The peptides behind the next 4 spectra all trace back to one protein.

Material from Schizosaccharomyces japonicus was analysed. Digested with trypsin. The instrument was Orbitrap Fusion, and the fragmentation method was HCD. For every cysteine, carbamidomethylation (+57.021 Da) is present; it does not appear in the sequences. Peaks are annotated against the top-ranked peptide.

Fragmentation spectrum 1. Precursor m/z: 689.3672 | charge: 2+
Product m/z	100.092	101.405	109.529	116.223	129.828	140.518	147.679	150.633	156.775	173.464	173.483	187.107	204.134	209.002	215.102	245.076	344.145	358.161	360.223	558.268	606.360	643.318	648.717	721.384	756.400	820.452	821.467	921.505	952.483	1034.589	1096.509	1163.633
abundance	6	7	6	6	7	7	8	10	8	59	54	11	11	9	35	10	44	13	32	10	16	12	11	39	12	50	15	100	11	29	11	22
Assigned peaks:
y2 +GK: 204.13
y4 +GV: 360.22
y6 +FV: 606.36
y7 +D: 721.38
y8 +V: 820.45
y9 +T: 921.51
y10 +L: 1034.59
y11 +E: 1163.63
b2 +VD: 215.10
b3 +E: 344.15
b5 +LT: 558.27
a2: 187.11
internal-DE: 245.08
internal-DEL: 358.16
Interpretation: VDELTVDFVGVGK (confidence 99%)

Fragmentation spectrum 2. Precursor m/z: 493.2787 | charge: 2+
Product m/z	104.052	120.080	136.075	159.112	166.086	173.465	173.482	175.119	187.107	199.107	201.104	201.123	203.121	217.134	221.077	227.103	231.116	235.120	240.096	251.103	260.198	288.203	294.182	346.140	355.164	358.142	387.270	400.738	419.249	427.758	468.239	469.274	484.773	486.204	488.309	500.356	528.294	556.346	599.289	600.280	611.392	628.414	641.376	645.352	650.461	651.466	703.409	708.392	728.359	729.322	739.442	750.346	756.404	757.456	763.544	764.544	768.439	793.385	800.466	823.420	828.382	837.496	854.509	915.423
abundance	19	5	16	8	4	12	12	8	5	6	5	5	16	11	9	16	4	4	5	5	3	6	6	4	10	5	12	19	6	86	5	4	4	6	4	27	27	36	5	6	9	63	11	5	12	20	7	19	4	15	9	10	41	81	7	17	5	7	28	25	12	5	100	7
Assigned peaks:
y1 +R: 175.12
y2 +L: 288.20
y3 +V: 387.27
y4 +L: 500.36
y5 +Q: 628.41
y6 +E: 757.46
y7 +P: 854.51
y7^2+: 427.76
b3 +MPE: 358.14
b4 +Q: 486.20
b5 +L: 599.29
y5-NH3: 611.39
y6-H2O: 739.44
y7-NH3^2+: 419.25
a2: 201.10
internal-PE-CO: 199.11
internal-PE: 227.10
imm M: 104.05
Interpretation: MPEQLVLR (confidence 99%)
Likely co-fragmented peptide: MVDIPHFK, charge 2, m/z 493.76; its peaks: b2 231.12, y2 294.18, b3 346.14, y4 528.29, y5 641.38, y6 756.40

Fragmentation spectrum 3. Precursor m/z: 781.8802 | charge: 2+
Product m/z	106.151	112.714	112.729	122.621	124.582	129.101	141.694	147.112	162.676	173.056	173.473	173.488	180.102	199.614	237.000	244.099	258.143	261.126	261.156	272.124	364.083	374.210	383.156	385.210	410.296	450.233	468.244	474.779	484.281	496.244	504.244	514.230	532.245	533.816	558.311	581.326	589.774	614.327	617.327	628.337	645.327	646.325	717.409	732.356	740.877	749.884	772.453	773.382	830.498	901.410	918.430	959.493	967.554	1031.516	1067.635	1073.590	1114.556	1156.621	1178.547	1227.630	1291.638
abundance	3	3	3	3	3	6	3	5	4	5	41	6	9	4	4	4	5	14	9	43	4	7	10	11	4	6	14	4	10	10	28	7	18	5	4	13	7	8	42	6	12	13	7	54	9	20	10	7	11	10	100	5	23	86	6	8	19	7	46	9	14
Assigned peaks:
y1 +K: 147.11
y2 +N: 261.16
y4 +NE: 504.24
y5 +L: 617.33
y6 +D: 732.36
y7 +W: 918.43
y8 +L: 1031.52
y9 +M(ox): 1178.55
y9^2+: 589.77
y10 +L: 1291.64
y10^2+: 646.33
b2 +DG: 173.06
b3 +V: 272.12
b4 +L: 385.21
b5 +M(ox): 532.25
b6 +L: 645.33
y1-H2O: 129.10
y7-NH3: 901.41
y9-CH4SO: 1114.56
y10-CH4SO: 1227.63
y10-CH4SO^2+: 614.33
b5-CH4SO: 468.24
b5-H2O: 514.23
b6-CH4SO: 581.33
prec-CH4SO^2+: 749.88
internal-LM(ox): 261.13
internal-LM(ox)L: 374.21
Interpretation: DGVLM(ox)LWDLNENK (confidence 99%)

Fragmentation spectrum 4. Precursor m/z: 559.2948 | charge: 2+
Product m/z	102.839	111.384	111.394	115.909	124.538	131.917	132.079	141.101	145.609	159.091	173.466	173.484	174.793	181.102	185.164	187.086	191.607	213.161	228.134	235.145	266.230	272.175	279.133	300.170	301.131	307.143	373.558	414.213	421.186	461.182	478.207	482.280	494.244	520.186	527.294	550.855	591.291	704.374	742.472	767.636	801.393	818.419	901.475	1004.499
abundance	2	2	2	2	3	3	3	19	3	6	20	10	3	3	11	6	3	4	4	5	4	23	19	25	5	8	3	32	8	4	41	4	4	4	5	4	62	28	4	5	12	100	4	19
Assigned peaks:
y2 +CK: 307.14
y3 +N: 421.19
y4 +G: 478.21
y5 +I: 591.29
y6 +I: 704.37
y7 +N: 818.42
y8 +W: 1004.50
b2 +IW: 300.17
b3 +N: 414.21
b4 +I: 527.29
y4-NH3: 461.18
y7-NH3: 801.39
y8-NH3^2+: 494.24
a2: 272.18
internal-NI: 228.13
internal-WN: 301.13
imm W: 159.09
Interpretation: IWNIIGNCK (confidence 99%)

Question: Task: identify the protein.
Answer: RACK1 Cpc2 (cpc2, B6K8C2).

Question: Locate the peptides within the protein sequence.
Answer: MPEQLVLR (1-8), IWNIIGNCK (131-139), DGVLMLWDLNENK (213-225), VDELTVDFVGVGK (267-279).

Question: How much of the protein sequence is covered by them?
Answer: 43 of its 314 residues (14%).